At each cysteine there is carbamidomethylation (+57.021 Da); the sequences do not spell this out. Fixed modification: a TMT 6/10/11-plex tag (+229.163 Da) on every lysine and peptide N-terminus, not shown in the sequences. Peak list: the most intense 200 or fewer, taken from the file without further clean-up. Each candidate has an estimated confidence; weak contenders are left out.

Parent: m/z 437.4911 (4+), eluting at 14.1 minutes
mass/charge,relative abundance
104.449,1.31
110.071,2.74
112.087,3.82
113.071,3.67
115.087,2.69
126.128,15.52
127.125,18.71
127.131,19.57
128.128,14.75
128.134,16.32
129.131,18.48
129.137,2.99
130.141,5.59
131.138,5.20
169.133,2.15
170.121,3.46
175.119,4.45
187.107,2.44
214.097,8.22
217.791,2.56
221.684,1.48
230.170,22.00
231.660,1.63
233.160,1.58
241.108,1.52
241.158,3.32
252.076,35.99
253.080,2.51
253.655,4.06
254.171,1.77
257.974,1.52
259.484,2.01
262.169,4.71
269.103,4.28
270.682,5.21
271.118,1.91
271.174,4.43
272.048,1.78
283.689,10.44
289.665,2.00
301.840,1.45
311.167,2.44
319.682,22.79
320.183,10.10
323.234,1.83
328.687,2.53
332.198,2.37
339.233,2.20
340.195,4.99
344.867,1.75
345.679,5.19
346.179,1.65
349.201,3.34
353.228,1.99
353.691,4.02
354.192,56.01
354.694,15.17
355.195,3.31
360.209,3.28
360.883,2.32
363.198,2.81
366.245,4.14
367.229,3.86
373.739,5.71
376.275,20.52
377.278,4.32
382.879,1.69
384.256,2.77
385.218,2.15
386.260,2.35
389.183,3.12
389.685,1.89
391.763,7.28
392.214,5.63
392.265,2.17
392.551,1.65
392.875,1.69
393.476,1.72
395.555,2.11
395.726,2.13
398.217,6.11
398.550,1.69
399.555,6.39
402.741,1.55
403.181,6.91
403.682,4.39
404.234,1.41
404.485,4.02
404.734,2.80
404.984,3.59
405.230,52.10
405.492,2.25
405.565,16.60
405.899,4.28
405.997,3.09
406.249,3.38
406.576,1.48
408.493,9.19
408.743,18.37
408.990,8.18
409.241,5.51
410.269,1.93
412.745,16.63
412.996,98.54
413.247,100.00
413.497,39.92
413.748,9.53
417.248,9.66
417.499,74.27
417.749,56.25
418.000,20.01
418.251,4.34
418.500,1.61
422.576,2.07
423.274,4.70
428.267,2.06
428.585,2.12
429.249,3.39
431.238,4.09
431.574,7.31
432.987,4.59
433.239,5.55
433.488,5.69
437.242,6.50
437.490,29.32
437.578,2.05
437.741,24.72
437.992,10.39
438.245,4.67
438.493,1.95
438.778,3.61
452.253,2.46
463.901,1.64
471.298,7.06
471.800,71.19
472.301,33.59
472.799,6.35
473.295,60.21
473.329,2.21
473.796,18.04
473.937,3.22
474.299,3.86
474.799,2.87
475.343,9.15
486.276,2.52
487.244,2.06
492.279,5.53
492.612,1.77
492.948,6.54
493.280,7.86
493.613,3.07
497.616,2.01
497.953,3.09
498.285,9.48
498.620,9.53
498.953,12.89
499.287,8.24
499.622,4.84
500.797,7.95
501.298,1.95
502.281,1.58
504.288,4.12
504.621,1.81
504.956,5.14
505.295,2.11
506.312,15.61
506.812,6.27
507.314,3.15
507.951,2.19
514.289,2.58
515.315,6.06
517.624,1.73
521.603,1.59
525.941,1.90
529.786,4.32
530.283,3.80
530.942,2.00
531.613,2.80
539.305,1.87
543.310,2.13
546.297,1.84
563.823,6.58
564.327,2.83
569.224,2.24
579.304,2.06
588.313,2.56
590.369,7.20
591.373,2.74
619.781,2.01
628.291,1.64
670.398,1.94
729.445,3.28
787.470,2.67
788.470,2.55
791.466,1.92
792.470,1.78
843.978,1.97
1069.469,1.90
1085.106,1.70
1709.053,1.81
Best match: HRDS(+79.97)PVRDVK (secure)
Molecular formula: C66[13C]8H126N21[15N]2O23P | Calculated mass: 1745.9344 Da | Error: +0.5 ppm | Cleavages seen: 9 of 9 | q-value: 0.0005 | Precursor neutral mass: 1745.935 Da | Order not shown by the fragments: none
Peak identities:
110.071  immonium H
112.087  immonium R-NH3
126.128  reporter ion
127.125  reporter ion
127.131  reporter ion
128.128  reporter ion
128.134  reporter ion
129.131  reporter ion
129.137  reporter ion
130.141  reporter ion
131.138  reporter ion
230.170  tag ion
253.655  b2-NH3++
262.169  b2++
311.167  b3-NH3++
319.682  b3++
320.183  b3++ M+1
339.233  a1
353.228  PVR internal
354.192  b4-H3PO4++
354.694  b4-H3PO4++ M+1
355.195  b4-H3PO4++ M+2
367.229  b1
373.739  y4++
376.275  y1
377.278  y1 M+1
403.181  b4++
403.682  b4++ M+1
412.996  p-H3PO4++++
413.247  p-H3PO4++++ M+1
413.497  p-H3PO4++++ M+2
413.748  p-H3PO4++++ M+3
423.274  y5++
432.987  p-H2O++++
433.239  p-H2O++++ M+1
433.488  p-H2O++++ M+2
437.490  p++++
437.741  p++++ M+1
437.992  p++++ M+2
438.245  p++++ M+3
452.253  b6-H3PO4++
471.800  y6++
472.301  y6++ M+1
472.799  y6++ M+2
475.343  y2
546.297  y7-H2O++
563.823  y8-H3PO4++
564.327  y8-H3PO4++ M+1
590.369  y3
591.373  y3 M+1
628.291  b8-NH3++
729.445  y4-NH3

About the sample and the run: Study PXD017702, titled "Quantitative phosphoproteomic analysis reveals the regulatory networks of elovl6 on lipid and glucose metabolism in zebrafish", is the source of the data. The sample under study is from Danio rerio. Sample details: material: liver; extract: IMAC phosphopeptide enrichment; tmt mix: wild type and elovl6 knockout livers. Digest: trypsin. Setup: Q Exactive Plus, HCD.